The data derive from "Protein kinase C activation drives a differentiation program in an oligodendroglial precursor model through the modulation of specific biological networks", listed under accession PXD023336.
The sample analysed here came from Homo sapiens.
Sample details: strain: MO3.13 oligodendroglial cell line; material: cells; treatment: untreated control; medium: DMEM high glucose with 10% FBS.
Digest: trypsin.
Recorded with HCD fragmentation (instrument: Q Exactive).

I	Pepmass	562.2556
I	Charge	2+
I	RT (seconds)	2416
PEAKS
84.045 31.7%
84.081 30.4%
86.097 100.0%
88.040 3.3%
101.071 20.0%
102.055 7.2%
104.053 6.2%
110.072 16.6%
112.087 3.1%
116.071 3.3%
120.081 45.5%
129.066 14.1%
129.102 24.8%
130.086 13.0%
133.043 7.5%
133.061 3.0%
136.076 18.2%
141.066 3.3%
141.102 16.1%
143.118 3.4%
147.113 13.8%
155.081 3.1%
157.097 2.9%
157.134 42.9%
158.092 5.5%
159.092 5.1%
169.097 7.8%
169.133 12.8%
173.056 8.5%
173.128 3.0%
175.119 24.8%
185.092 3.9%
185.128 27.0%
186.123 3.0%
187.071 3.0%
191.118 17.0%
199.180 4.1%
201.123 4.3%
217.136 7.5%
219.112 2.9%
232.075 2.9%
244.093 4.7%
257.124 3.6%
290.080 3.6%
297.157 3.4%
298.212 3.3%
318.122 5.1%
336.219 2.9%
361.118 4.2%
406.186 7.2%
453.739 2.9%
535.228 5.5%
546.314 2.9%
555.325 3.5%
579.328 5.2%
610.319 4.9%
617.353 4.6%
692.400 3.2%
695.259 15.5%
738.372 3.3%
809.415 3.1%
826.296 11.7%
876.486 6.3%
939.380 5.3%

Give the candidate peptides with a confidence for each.
1. ALLMC(+57.02)EAC(+57.02)R | almost certain, 99%

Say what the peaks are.
84.045: imm. E-H2O
86.097: imm. L/I
102.055: imm. E
104.053: imm. M
112.087: imm. R-NH3
133.043: imm. C(cam)
157.134: a2+
158.092: y1-NH3+
175.119: y1+
185.128: b2+
298.212: b3+
318.122: y2-NH3+
361.118: internal-C(+57.02)EA
406.186: y3+
535.228: y4+
695.259: y5+
826.296: y6+
939.380: y7+

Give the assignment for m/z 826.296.
What appears at m/z 826.296 is y6+, namely the last 6 residues (MCEACR), charge 1+.